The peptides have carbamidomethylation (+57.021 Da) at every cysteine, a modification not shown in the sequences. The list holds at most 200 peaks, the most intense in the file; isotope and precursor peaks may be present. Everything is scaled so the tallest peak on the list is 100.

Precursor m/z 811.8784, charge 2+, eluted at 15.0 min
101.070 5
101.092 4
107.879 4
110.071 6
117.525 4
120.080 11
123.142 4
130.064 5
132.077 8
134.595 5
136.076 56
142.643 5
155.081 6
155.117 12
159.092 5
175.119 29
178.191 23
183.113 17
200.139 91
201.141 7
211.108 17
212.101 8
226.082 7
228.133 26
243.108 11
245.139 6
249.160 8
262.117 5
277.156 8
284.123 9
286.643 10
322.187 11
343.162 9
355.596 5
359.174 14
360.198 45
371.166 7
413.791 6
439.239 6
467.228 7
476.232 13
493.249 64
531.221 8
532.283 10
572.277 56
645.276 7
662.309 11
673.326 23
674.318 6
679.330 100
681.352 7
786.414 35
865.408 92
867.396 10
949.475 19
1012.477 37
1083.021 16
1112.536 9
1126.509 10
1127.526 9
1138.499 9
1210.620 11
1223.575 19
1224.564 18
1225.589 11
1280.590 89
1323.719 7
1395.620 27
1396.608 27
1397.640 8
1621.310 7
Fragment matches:
175.119 y1
322.187 y2
493.249 y4
679.330 y5
865.408 y6
1012.477 y7
1126.509 y8
1223.575 y9
1280.590 y10
1395.620 y11
228.133 b2
343.162 b3
662.309 y5-17
211.108 b2-17
200.139 a2
155.081 internal GP
212.101 internal PN
262.117 internal NF
120.080 imm F
159.092 imm W
201.141 a2 M+1
ID: NLDGPNFWWGNFR
ID confidence: 0.99
Other candidates: n/a
PTMs: none
Monoisotopic mass: 1621.7426 Da
Explained intensity: 52%
Backbone bonds with an ion: 10 of 12
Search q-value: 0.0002

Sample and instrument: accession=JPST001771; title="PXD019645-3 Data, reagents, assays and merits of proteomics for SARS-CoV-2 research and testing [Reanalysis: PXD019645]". The sample: material: cells. Peptides were generated by digestion with trypsin. Tandem mass spectra were obtained on Orbitrap Fusion Lumos.